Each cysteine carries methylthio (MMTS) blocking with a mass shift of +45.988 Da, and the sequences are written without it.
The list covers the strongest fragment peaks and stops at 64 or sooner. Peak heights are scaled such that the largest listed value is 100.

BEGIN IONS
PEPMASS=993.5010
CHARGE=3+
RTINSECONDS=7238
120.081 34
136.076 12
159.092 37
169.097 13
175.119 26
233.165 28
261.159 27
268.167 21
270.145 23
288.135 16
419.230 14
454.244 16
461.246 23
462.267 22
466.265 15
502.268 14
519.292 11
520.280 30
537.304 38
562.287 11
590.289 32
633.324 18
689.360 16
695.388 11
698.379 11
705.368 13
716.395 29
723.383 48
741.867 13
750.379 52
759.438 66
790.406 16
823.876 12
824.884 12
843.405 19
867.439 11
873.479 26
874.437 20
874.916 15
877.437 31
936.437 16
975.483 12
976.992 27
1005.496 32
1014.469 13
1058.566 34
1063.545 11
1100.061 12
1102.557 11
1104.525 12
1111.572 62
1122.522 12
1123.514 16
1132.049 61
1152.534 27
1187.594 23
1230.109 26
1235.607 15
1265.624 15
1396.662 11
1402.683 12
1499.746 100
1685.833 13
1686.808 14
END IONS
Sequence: ASFITPVPGGVGPMTVAMLM[Oxidation]QSTVESAQR
Assignment confidence: 0.90
Mods: oxidation on M20
Chemical formula: C128H212N34O41S3
Precursor error: +3.4 ppm
Cleavages seen: 13 of 28
Source protein: C-1-tetrahydrofolate synthase, cytoplasmic (Mthfd1, P27653)
Location: 265-293
Marked peaks: 120.081 immonium F; 175.119 y(1); 288.135 b(3)-H2O; 419.230 b(4); 461.246 y(4); 502.268 b(5)-H2O; 520.280 b(5); 590.289 y(5); 689.360 y(6); 716.395 b(7); 790.406 y(7); 877.437 y(8); 1005.496 y(9); 1132.049 y(22) 2+; 1152.534 y(10); 1230.109 y(24) 2+; 1265.624 y(11); 1396.662 y(12)

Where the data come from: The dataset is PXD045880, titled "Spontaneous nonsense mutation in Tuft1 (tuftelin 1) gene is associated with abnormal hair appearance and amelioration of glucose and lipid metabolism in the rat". Taxon: Rattus norvegicus. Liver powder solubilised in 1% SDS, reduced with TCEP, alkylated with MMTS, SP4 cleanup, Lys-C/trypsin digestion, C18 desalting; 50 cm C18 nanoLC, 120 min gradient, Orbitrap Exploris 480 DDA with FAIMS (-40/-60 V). Sample conditions: strain: BXH6 recombinant inbred; material: liver; genotype: wild type. Cleavage enzyme: trypsin. Acquired on Orbitrap Exploris 480 with HCD.